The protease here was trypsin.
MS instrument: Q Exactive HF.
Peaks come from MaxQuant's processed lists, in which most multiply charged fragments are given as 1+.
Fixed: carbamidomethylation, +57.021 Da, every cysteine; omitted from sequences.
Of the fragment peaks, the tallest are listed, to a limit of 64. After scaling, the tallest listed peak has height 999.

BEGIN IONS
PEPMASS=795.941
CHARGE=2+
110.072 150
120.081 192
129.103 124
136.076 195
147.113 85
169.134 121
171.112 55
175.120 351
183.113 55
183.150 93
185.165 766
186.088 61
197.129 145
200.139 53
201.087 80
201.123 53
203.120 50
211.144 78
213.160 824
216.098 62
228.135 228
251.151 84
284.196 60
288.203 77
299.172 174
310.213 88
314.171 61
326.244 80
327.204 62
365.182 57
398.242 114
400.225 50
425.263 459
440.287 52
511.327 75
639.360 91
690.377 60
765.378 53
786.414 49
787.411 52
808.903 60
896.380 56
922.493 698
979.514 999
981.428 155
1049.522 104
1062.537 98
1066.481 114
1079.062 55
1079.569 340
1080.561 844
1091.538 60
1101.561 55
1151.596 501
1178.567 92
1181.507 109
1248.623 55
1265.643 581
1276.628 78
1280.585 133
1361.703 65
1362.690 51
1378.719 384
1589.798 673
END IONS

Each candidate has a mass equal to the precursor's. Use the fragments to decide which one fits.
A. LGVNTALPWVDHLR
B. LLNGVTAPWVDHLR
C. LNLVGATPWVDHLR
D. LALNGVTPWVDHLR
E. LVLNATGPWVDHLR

Which one? E, LVLNATGPWVDHLR.

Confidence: 99%
Fragment assignments: 110.07 = imm. H, 175.12 = y1, 185.17 = a2, 186.09 = internal NA, 200.14 = internal LN-CO, 213.16 = b2, 228.14 = internal LN, 251.15 = internal HL, 288.20 = y2, 299.17 = internal LNA, 326.24 = b3, 327.20 = internal VLN, 398.24 = internal VLNA, 425.26 = y3, 440.29 = b4, 511.33 = b5, 639.36 = y5, 922.49 = y7, 979.51 = y8, 1080.56 = y9, 1151.60 = y10, 1248.62 = y11-NH3, 1265.64 = y11, 1361.70 = y12-NH3, 1378.72 = y12